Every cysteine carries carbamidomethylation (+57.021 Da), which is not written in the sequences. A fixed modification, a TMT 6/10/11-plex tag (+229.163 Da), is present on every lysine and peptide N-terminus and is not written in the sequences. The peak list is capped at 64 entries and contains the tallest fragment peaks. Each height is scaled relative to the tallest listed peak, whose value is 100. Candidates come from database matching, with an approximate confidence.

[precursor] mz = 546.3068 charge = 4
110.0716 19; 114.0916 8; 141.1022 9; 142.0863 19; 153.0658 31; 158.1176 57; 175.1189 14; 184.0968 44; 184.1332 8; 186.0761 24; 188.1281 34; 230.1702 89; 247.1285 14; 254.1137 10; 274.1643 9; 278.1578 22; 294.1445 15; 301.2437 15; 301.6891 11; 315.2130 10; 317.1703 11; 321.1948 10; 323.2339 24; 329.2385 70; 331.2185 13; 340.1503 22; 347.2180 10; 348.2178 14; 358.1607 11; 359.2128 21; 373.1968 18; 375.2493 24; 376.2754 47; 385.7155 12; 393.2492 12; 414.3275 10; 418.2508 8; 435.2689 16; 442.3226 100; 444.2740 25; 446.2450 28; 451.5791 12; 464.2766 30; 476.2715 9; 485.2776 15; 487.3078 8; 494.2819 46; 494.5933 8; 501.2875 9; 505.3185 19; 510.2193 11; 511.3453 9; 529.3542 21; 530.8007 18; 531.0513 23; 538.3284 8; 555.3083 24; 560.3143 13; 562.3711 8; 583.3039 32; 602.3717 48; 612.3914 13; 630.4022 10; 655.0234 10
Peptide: ESHPADKEEVPEK (99%)
Modified residues: only the fixed ones; Elemental formula: C87[13C]12H159N20[15N]3O31; Calculated monoisotopic mass: 2181.1886 Da; Error: +4.3 ppm; Species: Mus musculus; Precursor neutral mass: 2181.198 Da
Peaks accounted for:
230.1702 → cleaved tag
602.3717 → y3
376.2754 → y1
583.3039 → b3
446.2450 → b2
555.3083 → a3
340.1503 → internal EEV-H2O
359.2128 → b1
505.3185 → y2
110.0716 → imm(H)
331.2185 → a1
451.5791 → b8 3+
301.6891 → y3 2+
358.1607 → internal EEV
487.3078 → y2-H2O
418.2508 → a2
494.5933 → b9 3+

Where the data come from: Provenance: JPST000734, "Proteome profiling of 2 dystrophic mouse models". The sample was prepared from Mus musculus. Recorded for this sample: strain: C57BL/6 background; material: tibialis anterior muscle; health: mixed: healthy and Duchenne muscular dystrophy models; multiplexed genotypes: wild type, mdx, mdx52 (3 mice each); fraction: IEF fraction 55. Proteolysis: trypsin. Instrument: Q Exactive; fragmentation: HCD.